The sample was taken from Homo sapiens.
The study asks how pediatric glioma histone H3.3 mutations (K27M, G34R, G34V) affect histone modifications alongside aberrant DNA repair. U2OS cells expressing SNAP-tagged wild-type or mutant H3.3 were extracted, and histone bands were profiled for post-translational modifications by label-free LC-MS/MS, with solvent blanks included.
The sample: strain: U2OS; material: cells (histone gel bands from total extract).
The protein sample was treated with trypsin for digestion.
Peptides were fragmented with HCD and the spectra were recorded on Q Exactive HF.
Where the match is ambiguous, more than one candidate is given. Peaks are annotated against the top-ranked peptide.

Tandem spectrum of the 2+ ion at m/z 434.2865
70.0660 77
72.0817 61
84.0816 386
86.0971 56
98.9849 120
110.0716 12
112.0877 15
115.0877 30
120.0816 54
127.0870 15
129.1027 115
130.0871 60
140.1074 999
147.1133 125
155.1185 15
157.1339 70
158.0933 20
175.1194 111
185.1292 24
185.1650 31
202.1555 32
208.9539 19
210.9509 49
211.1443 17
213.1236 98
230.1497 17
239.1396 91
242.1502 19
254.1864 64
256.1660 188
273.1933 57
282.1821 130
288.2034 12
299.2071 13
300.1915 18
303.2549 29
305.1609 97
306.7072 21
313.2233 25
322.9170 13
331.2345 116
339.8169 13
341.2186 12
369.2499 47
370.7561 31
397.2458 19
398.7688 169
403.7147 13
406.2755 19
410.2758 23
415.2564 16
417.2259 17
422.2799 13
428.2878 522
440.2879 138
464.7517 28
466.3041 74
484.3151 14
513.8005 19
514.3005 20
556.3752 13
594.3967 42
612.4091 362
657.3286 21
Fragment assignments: y1 +K 147.1133 | y2 +K(prop) 331.2345 | y3 +P 428.2878 | b2 +TK 230.1497 | b4 +PI 440.2879 | y1-H2O 129.1027 | y1-NH3 130.0871 | y2-H2O 313.2233 | y3-H2O 410.2758 | b2-NH3 213.1236 | b4-H2O 422.2799 | a2 202.1555 | a3 299.2071 | imm(P) 70.0660 | imm(K-NH3) 84.0816 | imm(L/I) 86.0971
Proposed sequence: TKPIPK(prop)K 90%
PTMs: propionylation on K6
Calculated mass: 866.5589 Da
Mass error: -0.6 ppm
Share of listed intensity explained: 35%
Backbone bonds with an ion: 4 of 6
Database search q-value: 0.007
Source protein: Signal recognition particle 14 kDa protein (SRP14, P37108)
Protein positions: 37-43